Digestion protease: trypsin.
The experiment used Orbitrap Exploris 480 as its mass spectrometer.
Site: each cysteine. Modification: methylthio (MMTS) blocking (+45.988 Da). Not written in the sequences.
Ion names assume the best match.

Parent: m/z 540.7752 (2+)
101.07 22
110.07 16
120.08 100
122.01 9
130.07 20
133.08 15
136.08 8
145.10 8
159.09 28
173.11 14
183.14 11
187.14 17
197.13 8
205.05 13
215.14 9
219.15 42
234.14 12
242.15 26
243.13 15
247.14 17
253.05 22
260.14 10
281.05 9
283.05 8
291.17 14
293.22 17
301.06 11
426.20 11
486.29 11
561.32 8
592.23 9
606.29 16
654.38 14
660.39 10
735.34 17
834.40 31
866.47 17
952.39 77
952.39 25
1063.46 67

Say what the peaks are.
{"120.08": "imm(F)", "159.09": "imm(W)", "219.15": "a2", "247.14": "b2", "291.17": "y3", "606.29": "y5", "735.34": "y6", "834.40": "y7"}

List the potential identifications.
FVVEWESGK 90%

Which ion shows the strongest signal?
Ion: imm(F). m/z: 120.08. Corresponds to the immonium ion of phenylalanine.

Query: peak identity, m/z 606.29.
The signal at m/z 606.29 corresponds to y5, namely the last 5 residues (WESGK), charge 1+.

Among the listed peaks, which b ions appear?
b2.